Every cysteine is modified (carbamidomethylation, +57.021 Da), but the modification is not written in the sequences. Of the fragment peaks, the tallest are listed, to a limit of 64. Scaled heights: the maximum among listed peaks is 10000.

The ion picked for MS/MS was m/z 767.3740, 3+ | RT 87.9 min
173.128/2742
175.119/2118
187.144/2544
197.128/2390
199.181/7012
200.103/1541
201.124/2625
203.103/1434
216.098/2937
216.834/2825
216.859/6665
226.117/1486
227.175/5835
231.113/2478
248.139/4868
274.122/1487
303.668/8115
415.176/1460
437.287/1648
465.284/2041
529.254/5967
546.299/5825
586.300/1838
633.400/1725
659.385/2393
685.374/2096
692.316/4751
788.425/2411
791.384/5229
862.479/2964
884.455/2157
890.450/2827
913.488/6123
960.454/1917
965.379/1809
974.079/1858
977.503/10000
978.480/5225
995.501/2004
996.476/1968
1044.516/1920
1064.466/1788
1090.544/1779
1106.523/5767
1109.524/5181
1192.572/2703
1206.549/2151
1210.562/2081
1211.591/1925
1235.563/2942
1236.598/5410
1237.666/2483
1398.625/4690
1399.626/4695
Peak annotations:
m/z 529.25: y4
m/z 692.32: y5 +Y
m/z 791.38: y6 +V
m/z 890.45: y7 +V
m/z 1106.52: y9 +SE
m/z 1235.56: y10 +E
m/z 1398.63: y11 +Y
m/z 586.30: b6-18
m/z 884.46: b9-18
m/z 248.14: a2
m/z 216.10: int. SGA
m/z 1399.63: y11 isotope
Peptide: QFLSGAVAQYESEVVYHNMK
Confidence: 0.90
Molecular formula: C103H154N26O32S | Error: +2.5 ppm | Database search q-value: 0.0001

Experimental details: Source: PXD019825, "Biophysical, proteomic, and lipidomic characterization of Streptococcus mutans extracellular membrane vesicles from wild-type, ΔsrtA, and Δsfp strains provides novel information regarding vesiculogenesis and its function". Sample from Streptococcus mutans serotype C. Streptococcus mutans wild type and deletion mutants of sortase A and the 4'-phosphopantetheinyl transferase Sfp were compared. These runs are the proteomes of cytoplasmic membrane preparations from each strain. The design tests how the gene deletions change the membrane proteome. Sample details: material: cytoplasmic membrane; medium: Terleckyj defined medium; genotype: wild type. Protease for the digest: trypsin. Instrument of acquisition: Q Exactive HF.